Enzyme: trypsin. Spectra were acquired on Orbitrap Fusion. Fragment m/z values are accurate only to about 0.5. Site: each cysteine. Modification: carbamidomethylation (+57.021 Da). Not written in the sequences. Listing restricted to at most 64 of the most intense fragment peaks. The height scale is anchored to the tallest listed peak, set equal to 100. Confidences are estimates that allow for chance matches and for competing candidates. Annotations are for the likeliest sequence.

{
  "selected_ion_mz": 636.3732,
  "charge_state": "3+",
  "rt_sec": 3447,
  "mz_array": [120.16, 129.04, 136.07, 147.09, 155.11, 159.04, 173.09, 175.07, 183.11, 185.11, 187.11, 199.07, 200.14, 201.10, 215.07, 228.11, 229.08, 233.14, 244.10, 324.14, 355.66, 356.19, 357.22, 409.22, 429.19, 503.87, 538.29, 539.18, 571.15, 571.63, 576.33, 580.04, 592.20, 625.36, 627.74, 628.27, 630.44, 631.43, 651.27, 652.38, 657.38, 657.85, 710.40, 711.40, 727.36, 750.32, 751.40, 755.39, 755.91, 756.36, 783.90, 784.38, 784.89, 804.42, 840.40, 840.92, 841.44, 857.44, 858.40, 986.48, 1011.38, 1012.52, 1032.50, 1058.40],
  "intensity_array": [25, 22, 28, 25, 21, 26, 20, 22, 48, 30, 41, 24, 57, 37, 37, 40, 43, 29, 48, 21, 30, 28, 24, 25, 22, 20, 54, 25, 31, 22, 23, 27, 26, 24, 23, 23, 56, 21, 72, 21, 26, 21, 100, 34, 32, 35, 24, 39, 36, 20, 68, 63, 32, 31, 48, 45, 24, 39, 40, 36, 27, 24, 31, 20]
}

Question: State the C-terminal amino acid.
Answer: Lysine, written K.

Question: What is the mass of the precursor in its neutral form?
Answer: 1906.098 Da, i.e. (m/z − 1.00728) × 3.

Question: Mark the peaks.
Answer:
120.16 immonium F
129.04 y_1-H2O
147.09 y_1
200.14 a_2
228.11 b_2
244.10 y_2
324.14 b_3-NH3
355.66 y_7^2
357.22 y_3
429.19 y_8^2
576.33 b_6-H2O
630.44 precursor-H2O^3
657.38 y_12^2
710.40 y_7
711.40 y_7+i
755.39 y_14^2
783.90 y_15^2
804.42 b_8-H2O
840.40 y_16^2
857.44 y_8
986.48 y_9

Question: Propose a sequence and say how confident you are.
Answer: QVIGPVLDVEFPAGKLPK
Estimated confidence: confident, 99%